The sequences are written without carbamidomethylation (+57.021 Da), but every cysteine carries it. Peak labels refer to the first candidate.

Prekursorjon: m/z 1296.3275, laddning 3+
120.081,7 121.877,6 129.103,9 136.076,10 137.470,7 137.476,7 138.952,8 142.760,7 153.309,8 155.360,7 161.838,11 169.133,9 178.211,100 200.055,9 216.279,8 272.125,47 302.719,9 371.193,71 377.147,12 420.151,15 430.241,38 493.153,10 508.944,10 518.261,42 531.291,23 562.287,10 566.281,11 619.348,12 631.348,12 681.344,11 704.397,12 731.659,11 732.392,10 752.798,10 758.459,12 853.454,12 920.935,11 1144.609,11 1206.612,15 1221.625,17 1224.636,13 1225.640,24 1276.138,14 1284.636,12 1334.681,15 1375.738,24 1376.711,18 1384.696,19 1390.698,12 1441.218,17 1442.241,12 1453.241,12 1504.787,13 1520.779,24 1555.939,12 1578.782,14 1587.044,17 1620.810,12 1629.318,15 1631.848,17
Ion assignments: no ion series assigned
Rank 1: not identified
Precursor neutral mass: 3885.961 Da

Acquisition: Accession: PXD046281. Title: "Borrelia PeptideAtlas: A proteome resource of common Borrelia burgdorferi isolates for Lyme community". Source species: Borreliella burgdorferi. Sample conditions: run type: fraction series; strain: B31-5A4; extract: total proteome, high pH reversed-phase fractionation; fraction: fraction 10.